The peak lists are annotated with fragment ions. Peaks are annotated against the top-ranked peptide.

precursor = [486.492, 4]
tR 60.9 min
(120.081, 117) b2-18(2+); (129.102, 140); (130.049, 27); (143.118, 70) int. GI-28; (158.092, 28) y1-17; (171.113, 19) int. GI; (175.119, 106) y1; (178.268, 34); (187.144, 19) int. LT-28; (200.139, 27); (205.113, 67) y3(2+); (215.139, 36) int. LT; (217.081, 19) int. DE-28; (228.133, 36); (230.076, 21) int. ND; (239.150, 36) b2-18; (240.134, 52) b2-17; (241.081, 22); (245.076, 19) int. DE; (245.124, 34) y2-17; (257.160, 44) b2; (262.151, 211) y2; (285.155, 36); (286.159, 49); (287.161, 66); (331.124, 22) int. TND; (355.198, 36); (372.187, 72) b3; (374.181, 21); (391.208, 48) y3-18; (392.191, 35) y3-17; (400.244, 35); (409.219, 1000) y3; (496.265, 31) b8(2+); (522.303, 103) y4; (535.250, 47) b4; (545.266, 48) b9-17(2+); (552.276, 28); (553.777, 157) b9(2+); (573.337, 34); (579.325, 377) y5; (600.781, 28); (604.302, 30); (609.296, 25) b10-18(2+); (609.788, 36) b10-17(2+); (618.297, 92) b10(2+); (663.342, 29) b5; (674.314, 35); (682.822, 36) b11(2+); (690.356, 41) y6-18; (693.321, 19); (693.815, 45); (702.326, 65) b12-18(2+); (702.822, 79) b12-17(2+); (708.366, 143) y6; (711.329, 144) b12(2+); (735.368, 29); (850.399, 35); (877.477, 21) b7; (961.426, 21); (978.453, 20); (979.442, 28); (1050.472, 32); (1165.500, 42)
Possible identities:
1) KQN[Deamidated]YKLTNDEEGIFSR, 98%
Monoisotopic mass: 1941.9432 Da
Explained intensity: 79%
Bonds covered: 13 of 15
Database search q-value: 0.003
Taxon: Saccharomyces cerevisiae
Residues the ladder does not order: K1-Q2, L6-T7

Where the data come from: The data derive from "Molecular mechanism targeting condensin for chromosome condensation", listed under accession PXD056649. Derived from Saccharomyces cerevisiae. Cleaved with trypsin. The mass spectrometer used for acquisition was Orbitrap Fusion Lumos.